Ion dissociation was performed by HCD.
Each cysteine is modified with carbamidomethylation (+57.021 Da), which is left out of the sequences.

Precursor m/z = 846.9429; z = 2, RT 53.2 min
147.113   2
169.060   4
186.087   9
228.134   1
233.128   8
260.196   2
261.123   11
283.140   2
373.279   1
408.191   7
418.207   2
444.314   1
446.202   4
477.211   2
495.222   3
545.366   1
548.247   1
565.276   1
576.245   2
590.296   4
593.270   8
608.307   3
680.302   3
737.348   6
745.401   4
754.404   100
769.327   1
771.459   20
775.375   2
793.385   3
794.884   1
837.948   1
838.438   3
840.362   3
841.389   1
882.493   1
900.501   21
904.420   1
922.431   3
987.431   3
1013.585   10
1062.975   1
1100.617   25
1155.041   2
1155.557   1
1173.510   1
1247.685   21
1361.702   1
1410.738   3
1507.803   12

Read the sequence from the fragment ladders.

Precursor at m/z 846.9429 and 2+, hence neutral mass 1691.871 Da.

In the y series, reading runs from the C-terminus and begins at water plus a proton (19.018):
y1 147.113: +128.095 = K
y2 260.196: +113.083 = L/I
y3 373.279: +113.083 = L/I
y4 444.314: +71.035 = A
y5 545.366: +101.052 = T
y7 771.459: +226.093 = a gap that may be E + P (this step gives no order)
y8 900.501: +129.042 = E
y9 1013.585: +113.084 = L/I
y10 1100.617: +87.032 = S
y11 1247.685: +147.068 = F
y12 1410.738: +163.053 = Y
y13 1507.803: +97.065 = P
Whole peptide (MH+) minus the last y ion: 185.08 = a gap that may be A + N, or G + Q (this step gives no order)

b ladder, read from the N-terminal end, beginning with a proton (1.007):
b2 186.087: +185.080 = a gap that may be A + N, or G + Q (this step gives no order)
b3 283.140: +97.053 = P
b4 446.202: +163.062 = Y
b5 593.270: +147.068 = F
b6 680.302: +87.032 = S
b7 793.385: +113.083 = L/I
b8 922.431: +129.046 = E

These singly charged ions give only part of the sequence: [gap 185.080]PYFSLE[gap 226.093]TALLK. Leu and Ile weigh the same, so both are written L.

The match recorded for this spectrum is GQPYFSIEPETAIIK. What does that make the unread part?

The gap of 185.080 is GQ, calculated 185.080.
The gap of 226.093 is PE, calculated 226.095.
Its calculated mass is 1691.877 Da, and the precursor gives 1691.871.

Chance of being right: 0.99
Assignments: 754.404 -> y13(2+) | 1100.617 -> y10 | 900.501 -> y8 | 1247.685 -> y11 | 771.459 -> y7 | 1507.803 -> y13 | 261.123 -> int(PY) | 1013.585 -> y9 | 186.087 -> b2 | 593.270 -> b5 | 233.128 -> int(PY-CO) | 408.191 -> int(PYF) | 737.348 -> int(PYFSIE) | 169.060 -> b2-NH3 | 745.401 -> y13-H2O(2+) | 446.202 -> b4 | 838.438 -> precursor-NH3(2+) | 495.222 -> int(PYFS) | 793.385 -> b7 | 922.431 -> b8 | 608.307 -> int(PYFSI) | 1410.738 -> y12 | 680.302 -> b6 | 260.196 -> y2 | 576.245 -> b5-NH3 | 283.140 -> b3 | 418.207 -> a4 | 775.375 -> b7-H2O | 147.113 -> y1 | 882.493 -> y8-H2O | 545.366 -> y5 | 444.314 -> y4 | 904.420 -> b8-H2O | 373.279 -> y3 | 565.276 -> a5